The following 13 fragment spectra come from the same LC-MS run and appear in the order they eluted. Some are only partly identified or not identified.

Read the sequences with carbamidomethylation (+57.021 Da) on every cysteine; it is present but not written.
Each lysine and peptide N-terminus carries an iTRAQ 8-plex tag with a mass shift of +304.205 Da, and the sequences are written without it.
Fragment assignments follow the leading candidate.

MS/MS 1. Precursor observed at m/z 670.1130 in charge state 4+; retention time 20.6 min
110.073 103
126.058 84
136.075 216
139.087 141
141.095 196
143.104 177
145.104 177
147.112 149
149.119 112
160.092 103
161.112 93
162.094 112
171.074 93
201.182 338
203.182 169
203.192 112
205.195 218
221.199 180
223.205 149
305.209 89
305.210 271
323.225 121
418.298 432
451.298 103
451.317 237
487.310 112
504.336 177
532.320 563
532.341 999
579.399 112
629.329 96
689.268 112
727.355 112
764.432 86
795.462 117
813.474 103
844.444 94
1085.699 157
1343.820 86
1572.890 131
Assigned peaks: -
Call: unknown

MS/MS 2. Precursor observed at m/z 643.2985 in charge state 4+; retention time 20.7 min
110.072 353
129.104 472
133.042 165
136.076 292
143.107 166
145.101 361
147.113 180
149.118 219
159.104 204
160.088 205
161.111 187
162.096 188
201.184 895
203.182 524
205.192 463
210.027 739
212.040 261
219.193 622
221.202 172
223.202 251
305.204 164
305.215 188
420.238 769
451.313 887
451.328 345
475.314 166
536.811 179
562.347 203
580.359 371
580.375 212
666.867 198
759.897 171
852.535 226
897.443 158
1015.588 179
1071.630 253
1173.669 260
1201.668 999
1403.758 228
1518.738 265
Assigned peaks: -
Call: unidentified

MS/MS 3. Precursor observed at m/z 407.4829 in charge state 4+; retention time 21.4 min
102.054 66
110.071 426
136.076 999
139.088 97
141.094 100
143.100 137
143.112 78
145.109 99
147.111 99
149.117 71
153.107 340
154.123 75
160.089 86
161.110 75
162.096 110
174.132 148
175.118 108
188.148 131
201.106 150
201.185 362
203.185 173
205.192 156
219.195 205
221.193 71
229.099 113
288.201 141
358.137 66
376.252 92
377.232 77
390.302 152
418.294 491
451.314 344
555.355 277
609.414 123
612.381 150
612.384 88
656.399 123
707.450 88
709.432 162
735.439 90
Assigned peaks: 102.054 = imm(E), 110.071 = imm(H), 136.076 = imm(Y), 201.106 = internal-PM-CO, 229.099 = internal-PM, 377.232 = b4++, 390.302 = a1, 418.294 = b1, 451.314 = y1, 555.355 = b2, 656.399 = b3, 735.439 = b4-H2O
Call: IHTPMEYK
Assignment confidence: 99%
Runners-up: none in contention
PTMs: only the fixed ones
Elemental formula: C60[13C]14H119N17[15N]2O19S
Intensity explained: 48%
Source protein: Isocitrate dehydrogenase [NAD] subunit, mitochondrial (IDH3B, A0ABI7Z059)
Protein's organism: Felis catus
Residues the ladder does not order: M5-Y7

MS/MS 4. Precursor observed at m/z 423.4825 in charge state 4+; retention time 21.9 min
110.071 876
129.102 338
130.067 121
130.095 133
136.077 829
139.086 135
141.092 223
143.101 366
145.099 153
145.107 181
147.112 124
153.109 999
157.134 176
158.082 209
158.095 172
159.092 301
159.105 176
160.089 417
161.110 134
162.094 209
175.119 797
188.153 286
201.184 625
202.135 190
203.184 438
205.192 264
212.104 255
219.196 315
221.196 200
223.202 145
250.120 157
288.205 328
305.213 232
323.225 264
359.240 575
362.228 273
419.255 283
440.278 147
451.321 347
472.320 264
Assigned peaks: -
Call: not identified

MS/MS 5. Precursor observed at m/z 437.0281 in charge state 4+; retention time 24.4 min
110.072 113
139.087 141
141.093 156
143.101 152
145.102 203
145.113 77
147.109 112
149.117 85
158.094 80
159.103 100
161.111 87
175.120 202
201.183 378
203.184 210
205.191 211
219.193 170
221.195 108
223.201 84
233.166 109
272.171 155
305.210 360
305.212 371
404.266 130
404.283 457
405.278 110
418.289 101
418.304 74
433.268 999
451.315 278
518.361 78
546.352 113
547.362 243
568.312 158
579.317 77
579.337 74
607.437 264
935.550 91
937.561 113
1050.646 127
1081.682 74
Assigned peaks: -
Call: unidentified

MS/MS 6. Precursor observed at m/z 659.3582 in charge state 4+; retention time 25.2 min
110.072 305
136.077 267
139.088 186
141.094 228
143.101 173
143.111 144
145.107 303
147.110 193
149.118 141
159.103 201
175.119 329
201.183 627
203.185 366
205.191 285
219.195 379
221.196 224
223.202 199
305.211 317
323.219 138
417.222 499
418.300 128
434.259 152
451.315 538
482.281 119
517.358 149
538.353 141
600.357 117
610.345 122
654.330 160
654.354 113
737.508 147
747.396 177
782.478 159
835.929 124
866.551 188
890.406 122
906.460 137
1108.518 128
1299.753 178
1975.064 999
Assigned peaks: 305.211 = cleaved tag, 434.259 = b1, 451.315 = y1, 538.353 = y2, 782.478 = y4
Call: EMTPGKDEDQLPFSK
Assignment confidence: 70%
Runners-up: none in contention

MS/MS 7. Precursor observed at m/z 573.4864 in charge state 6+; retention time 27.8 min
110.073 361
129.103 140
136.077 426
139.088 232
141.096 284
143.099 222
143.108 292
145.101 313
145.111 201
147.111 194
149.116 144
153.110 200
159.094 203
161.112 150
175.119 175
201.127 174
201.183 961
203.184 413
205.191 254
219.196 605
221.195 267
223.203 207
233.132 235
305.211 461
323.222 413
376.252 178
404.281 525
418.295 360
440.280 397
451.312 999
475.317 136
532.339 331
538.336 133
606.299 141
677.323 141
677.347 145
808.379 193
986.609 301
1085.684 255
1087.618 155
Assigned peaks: -
Call: no confident match

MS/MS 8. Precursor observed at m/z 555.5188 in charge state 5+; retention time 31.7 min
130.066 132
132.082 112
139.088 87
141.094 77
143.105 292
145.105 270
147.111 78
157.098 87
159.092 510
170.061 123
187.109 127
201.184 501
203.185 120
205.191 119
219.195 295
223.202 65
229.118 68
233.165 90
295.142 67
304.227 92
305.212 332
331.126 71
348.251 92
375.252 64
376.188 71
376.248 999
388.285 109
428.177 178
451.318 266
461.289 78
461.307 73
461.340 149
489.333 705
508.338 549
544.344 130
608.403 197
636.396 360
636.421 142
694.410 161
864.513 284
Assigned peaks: 159.092 = imm(W), 229.118 = internal-LD, 305.212 = cleaved tag, 331.126 = internal-SQD, 348.251 = a1, 376.188 = internal-FLD, 376.248 = b1, 428.177 = internal-PSQD, 451.318 = y1, 461.340 = a2, 489.333 = b2, 508.338 = y2, 608.403 = a3, 636.396 = b3, 694.410 = y3, 864.513 = b5
Call: ALFLDVQKPSQDEWGK
Assignment confidence: 90%
Runners-up: none in contention
PTMs: only the fixed ones
Elemental formula: C106[13C]21H201N30[15N]3O35
Intensity explained: 60%
Residues the ladder does not order: L4-D5, V6-E13

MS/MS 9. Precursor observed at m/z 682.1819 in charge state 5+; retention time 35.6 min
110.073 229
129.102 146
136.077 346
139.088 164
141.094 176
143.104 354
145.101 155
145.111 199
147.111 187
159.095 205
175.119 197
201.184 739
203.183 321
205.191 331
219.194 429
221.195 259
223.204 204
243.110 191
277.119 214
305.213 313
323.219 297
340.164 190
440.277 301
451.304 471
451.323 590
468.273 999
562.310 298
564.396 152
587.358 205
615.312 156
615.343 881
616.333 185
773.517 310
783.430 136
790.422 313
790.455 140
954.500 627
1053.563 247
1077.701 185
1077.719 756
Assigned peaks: 136.077 = imm(Y), 243.110 = internal-AGN, 305.213 = cleaved tag, 440.277 = a1, 451.323 = y1, 468.273 = b1, 615.343 = b2, 783.430 = b4, 954.500 = b6, 1053.563 = b7, 1077.719 = y4
Call: YFPAGNVVNQGFFEENVLPPKK
Assignment confidence: 90%
Runners-up: none in contention
PTMs: only the fixed ones
Elemental formula: C139[13C]21H244N37[15N]3O41
Intensity explained: 42%
Residues the ladder does not order: P3-A4, G5-N6, V8-L18, P19-K21

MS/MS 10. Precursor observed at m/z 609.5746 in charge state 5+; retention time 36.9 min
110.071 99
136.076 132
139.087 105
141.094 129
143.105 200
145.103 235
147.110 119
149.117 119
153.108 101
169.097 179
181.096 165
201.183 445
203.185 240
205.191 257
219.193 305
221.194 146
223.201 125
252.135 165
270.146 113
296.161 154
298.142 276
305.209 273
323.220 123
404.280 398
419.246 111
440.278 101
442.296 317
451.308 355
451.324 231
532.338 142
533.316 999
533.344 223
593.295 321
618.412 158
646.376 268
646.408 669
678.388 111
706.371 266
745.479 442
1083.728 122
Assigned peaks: 252.135 = internal-TPA-H2O, 270.146 = internal-TPA, 296.161 = internal-PPT, 298.142 = internal-PAE, 305.209 = cleaved tag, 404.280 = b1, 442.296 = y6+++, 451.324 = y1, 533.316 = b2, 593.295 = internal-PPTPAE, 618.412 = a3, 646.408 = b3, 745.479 = b4, 1083.728 = y4
Call: VELVPPTPAEIPTAIQSLKK
Assignment confidence: 90%
Runners-up: none in contention
PTMs: only the fixed ones
Elemental formula: C119[13C]21H239N32[15N]3O38
Intensity explained: 49%
Source protein: ATP synthase subunit g, mitochondrial (ATP5MG, A0ABI8A946)
Protein's organism: Felis catus
Residues the ladder does not order: P5-A14, I15-Q16, S17-K19

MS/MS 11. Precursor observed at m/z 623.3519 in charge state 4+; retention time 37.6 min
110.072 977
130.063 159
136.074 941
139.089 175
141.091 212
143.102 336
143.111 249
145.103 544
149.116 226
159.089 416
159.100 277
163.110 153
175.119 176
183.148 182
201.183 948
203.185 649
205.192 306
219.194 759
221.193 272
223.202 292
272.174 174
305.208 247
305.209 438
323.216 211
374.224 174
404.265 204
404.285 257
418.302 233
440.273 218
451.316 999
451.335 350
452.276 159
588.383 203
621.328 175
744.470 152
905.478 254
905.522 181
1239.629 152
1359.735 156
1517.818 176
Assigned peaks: 110.072 = imm(H), 136.074 = imm(Y), 159.089 = imm(W), 404.285 = b1, 451.316 = y1, 588.383 = y2, 744.470 = y4, 1359.735 = y9
Call: VSLWDLLHSEYVGVHK
Assignment confidence: 70%
Runners-up: none in contention

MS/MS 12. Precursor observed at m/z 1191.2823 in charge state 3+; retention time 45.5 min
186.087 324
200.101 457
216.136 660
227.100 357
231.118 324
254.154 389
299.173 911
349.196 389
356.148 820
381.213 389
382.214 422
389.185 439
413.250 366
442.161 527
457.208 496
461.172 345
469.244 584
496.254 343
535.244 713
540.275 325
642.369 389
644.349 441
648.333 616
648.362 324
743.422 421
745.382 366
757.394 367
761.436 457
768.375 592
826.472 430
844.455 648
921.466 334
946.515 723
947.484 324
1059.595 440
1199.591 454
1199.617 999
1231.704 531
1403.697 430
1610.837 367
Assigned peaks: -
Call: no confident match

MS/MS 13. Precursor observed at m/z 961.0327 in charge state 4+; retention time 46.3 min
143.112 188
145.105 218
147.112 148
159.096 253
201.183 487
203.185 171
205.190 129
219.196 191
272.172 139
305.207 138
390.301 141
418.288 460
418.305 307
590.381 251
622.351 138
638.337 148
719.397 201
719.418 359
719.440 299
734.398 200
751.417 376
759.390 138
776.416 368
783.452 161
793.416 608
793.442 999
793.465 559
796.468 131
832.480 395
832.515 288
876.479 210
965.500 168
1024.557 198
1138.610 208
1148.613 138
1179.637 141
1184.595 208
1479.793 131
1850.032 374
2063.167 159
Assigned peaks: 390.301 = a1, 590.381 = b3, 622.351 = y6-NH3, 719.397 = y7-NH3, 719.418 = b4, 759.390 = y23+++, 776.416 = y8-NH3, 783.452 = b8++, 793.442 = y8, 832.515 = b5, 965.500 = y10, 1024.557 = y21++, 1138.610 = y23++, 1479.793 = y15, 2063.167 = b13
Call: LTAEIWKDVEGIVGLEQVSSLGDGPPGGPRR
Assignment confidence: 90%
Runners-up: none in contention
PTMs: only the fixed ones
Elemental formula: C156[13C]14H278N46[15N]2O52
Intensity explained: 37%
Source protein: Myosin heavy chain 14 (MYH14, A0ABI8A7B1)
Protein's organism: Felis catus
Residues the ladder does not order: L1-A3, W6-D8, V9-E10, G11-V13, G14-E16, Q17-L21, G22-D23, G24-R31

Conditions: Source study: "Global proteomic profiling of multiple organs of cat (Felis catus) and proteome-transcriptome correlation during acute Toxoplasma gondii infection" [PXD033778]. The sample was sourced from Felis catus. Sample details: time: 7 days post-infection. The enzyme used for digestion was trypsin. Tandem mass spectra were obtained on TripleTOF 5600.